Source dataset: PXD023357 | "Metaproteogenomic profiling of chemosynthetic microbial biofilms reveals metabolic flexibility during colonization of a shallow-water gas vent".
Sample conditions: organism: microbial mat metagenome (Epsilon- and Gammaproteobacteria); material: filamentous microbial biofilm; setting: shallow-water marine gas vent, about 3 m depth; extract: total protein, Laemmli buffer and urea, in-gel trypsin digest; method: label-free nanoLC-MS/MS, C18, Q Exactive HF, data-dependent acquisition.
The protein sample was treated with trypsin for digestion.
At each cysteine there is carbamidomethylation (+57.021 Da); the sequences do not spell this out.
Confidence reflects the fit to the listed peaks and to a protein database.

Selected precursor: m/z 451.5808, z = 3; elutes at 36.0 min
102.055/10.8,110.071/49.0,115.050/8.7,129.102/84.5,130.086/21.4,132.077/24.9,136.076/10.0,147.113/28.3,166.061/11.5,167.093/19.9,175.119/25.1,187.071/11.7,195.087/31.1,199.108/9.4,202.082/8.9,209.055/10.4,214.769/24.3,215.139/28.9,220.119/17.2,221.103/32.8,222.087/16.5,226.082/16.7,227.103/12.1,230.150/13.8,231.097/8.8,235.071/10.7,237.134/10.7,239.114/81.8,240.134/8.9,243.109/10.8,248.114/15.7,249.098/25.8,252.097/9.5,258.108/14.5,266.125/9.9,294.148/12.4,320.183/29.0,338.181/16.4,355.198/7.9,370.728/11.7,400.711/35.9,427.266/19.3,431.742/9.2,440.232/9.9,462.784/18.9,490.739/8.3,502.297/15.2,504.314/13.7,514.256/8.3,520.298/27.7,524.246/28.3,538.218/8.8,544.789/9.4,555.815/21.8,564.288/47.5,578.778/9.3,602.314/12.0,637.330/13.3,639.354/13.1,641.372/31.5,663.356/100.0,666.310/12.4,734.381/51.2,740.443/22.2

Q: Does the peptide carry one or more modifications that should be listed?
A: Nope.

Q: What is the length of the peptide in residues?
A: It has 12 residues.

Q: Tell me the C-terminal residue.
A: K (lysine).

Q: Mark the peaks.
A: 147.11 = y1 +K, 504.31 = y4 +QTK, 641.37 = y5 +H, 740.44 = y6 +V, 370.73 = y6 2+, 427.27 = y7 2+ +L, 462.78 = y8 2+ +A, 520.30 = y9 2+ +D, 555.82 = y10 2+ +A, 243.11 = b2 +NQ, 129.10 = y1-H2O, 130.09 = y1-NH3, 226.08 = b2-NH3, 258.11 = int(ADA), 110.07 = imm H

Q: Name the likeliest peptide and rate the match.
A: NQADALVHQTKK, confident